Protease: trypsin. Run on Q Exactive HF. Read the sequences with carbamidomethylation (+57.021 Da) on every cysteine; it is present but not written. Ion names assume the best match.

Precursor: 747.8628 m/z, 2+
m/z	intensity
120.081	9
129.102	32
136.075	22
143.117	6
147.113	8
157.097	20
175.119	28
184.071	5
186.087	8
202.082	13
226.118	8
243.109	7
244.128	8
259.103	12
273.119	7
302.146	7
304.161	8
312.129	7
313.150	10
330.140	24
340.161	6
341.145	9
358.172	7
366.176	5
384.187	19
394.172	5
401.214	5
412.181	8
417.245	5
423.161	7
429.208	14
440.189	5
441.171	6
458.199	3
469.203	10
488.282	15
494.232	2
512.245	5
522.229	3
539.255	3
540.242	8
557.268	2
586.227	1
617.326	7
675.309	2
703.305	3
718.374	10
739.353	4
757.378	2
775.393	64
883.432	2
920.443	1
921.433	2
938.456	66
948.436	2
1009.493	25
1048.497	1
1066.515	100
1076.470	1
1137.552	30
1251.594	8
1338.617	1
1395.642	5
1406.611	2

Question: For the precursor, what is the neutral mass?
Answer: Result 1493.711 Da; calc: (m/z − 1.00728) × 2.

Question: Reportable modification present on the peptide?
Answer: The answer is no.

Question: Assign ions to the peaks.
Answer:
  175.119 y1
  304.161 y2
  417.245 y3
  488.282 y4
  617.326 y5
  718.374 y6
  775.393 y7
  938.456 y8
  1009.493 y9
  1066.515 y10
  1137.552 y11
  1251.594 y12
  1338.617 y13
  1395.642 y14
  157.097 b2
  244.128 b3
  358.172 b4
  429.208 b5
  557.268 b7
  757.378 y7-H2O
  920.443 y8-H2O
  921.433 y8-NH3
  1048.497 y10-H2O
  226.118 b3-H2O
  340.161 b4-H2O
  341.145 b4-NH3
  412.181 b5-NH3
  469.203 b6-NH3
  539.255 b7-H2O
  540.242 b7-NH3
  703.305 b8-NH3
  129.102 a2
  401.214 a5
  739.353 prec-NH3++
  184.071 int. SN-H2O
  186.087 int. NA
  202.082 int. SN
  243.109 int. NAG
  259.103 int. GSN
  273.119 int. SNA
  330.140 int. GSNA
  136.075 imm. Y

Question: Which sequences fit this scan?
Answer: VGSNAGAYGTEALER - 0.99

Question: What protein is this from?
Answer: II alpha globin (HBAII, C6ZP52), residues 18 to 32.

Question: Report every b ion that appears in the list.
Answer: b2, b3, b4, b5 and b7.